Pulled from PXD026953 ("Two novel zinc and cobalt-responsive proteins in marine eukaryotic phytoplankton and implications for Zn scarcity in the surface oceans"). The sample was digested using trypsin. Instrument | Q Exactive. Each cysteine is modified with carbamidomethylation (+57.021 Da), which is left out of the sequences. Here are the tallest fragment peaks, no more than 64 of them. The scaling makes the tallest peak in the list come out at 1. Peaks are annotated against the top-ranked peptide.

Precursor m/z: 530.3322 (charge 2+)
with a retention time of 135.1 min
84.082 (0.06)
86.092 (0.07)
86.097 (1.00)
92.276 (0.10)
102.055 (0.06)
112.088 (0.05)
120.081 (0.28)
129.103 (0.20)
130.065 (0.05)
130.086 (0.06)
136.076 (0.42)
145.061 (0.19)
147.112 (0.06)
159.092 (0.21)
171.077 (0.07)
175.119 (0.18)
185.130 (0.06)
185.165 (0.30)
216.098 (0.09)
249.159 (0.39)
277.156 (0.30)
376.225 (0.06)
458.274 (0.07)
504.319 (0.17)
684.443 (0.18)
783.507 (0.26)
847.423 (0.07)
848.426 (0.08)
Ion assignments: 86.097: imm L/I, 136.076: imm Y, 249.159: a2, 277.156: b2, 783.507: y7, 175.119: y1, 684.443: y6, 458.274: y4, 376.225: b3, 112.088: imm R-NH3
Proposed peptide: YIVILPVSR
Conf.: 95%
Mods: none
Cleavages seen: 4 of 8
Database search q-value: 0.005
Observed mass: 1058.650 Da
Order not shown by the fragments: Y1-I2, P6-S8